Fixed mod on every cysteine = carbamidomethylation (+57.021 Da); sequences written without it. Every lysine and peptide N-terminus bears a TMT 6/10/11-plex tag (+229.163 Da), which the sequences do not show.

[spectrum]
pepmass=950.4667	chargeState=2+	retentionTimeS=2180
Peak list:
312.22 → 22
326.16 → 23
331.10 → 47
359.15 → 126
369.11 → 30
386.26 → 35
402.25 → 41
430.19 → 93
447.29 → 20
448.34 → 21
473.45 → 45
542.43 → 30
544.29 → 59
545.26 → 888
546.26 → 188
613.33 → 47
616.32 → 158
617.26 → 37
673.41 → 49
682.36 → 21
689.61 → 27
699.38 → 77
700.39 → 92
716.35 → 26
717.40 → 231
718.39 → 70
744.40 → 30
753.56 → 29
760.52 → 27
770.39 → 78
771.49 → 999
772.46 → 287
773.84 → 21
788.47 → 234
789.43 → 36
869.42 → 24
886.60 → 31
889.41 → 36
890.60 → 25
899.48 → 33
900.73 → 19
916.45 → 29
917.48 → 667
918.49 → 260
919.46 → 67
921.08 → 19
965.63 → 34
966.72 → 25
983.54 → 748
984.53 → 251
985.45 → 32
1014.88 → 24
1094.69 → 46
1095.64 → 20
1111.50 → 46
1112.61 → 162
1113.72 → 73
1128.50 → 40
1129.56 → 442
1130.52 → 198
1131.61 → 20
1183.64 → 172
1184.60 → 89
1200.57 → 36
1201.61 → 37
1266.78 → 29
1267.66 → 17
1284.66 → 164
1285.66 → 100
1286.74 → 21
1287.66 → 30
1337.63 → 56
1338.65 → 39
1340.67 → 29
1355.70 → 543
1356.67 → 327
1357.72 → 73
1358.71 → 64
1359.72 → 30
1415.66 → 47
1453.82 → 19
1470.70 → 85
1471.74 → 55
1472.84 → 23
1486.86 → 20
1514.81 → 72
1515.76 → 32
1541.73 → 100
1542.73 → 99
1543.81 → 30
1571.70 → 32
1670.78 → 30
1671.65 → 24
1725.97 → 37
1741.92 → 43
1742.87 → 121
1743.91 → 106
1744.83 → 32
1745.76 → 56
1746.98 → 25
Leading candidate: EADATAEPDASAGVGPGR
Match confidence: confident
Next best: n/a
Modifications: only the fixed ones | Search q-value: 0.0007 | Observed mass: 1898.919 Da | Order not fixed by the main ion series: P16-G17
Peak identities: y4 at 386.26; y6 at 542.43; y7 at 613.33; y8 at 700.39; y9 at 771.49; y10 at 886.60; y11 at 983.54; y12 at 1112.61; y13 at 1183.64; y14 at 1284.66; y15 at 1355.70; y16 at 1470.70; y17 at 1541.73; b1 at 359.15; b2 at 430.19; b3 at 545.26; b4 at 616.32; b5 at 717.40; b6 at 788.47; b7 at 917.48; b9 at 1129.56; b10 at 1200.57; b11 at 1287.66; b12 at 1358.71; b13 at 1415.66; b14 at 1514.81; b15 at 1571.70; b17 at 1725.97; y3-NH3 at 312.22; y8-H2O at 682.36; y10-NH3 at 869.42; y15-H2O at 1337.63; b5-H2O at 699.38; b6-H2O at 770.39; b7-H2O at 899.48; b9-H2O at 1111.50; b12-H2O at 1340.67; a2 at 402.25; a6 at 760.52; a7 at 889.41; b3 isotope at 546.26; b4 isotope at 617.26; b5 isotope at 718.39; y9 isotope at 772.46; b6 isotope at 789.43; b7 isotope at 918.49; y11 isotope at 984.53; y12 isotope at 1113.72; b9 isotope at 1130.52; y13 isotope at 1184.60; y14 isotope at 1285.66; y15 isotope at 1356.67; b12 isotope at 1359.72; y16 isotope at 1471.74; b14 isotope at 1515.76; y17 isotope at 1542.73

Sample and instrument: Species: Pelagomonas calceolata. The sample: strain: CCMP1756; material: cells; medium: Aquil synthetic seawater; mixed conditions: iron replete, deplete and resupply at high and low light, day and night, plus pooled reference; fraction: 3. Digestion enzyme: trypsin. Acquisition: CID on LTQ Orbitrap Velos. Fragment m/z values are accurate only to about 0.5.